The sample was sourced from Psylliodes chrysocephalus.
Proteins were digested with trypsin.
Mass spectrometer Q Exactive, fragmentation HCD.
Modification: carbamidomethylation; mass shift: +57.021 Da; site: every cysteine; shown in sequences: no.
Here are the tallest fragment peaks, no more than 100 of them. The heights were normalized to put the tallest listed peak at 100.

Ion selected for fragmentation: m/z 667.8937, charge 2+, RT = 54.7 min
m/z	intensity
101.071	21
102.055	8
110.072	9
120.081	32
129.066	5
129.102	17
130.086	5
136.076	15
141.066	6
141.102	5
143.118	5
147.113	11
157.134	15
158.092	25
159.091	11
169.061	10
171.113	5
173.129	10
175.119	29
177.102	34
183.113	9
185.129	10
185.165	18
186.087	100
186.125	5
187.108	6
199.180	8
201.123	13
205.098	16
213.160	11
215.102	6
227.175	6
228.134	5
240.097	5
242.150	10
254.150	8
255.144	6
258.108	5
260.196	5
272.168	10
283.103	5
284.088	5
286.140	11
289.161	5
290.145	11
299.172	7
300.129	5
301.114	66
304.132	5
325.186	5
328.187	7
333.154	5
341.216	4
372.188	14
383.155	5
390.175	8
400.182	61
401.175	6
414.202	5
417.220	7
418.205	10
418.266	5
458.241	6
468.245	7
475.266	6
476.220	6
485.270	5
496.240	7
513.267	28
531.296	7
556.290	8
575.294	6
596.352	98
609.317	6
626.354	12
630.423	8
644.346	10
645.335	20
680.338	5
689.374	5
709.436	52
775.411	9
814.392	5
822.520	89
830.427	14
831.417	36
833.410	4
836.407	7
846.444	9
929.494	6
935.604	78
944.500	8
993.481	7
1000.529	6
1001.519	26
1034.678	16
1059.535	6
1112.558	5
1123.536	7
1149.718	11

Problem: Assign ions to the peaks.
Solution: y1 (175.119); y6 (596.352); y7 (709.436); y8 (822.520); y9 (935.604); y10 (1034.678); b2 (186.087); b3 (301.114); b4 (400.182); b5 (513.267); b6 (626.354); y2-NH3 (255.144); b2-NH3 (169.061); b3-H2O (283.103); b3-NH3 (284.088); b4-NH3 (383.155); b5-NH3 (496.240); a2 (158.092); a4 (372.188); a5 (485.270); internal AG-CO (101.071); internal AG (129.066); internal VI-CO (185.165); internal N[Deamidated]V-CO (187.108); internal II-CO (199.180); internal VI (213.160); internal N[Deamidated]V (215.102); internal II (227.175); internal AGV (228.134); internal GVP (254.150); internal AN[Deamidated]V (286.140); internal PAGV (325.186); internal N[Deamidated]VI (328.187)

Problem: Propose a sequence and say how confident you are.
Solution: NAN[Deamidated]VIIIPAGVPR, probability 99%

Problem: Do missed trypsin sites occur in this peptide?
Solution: None present.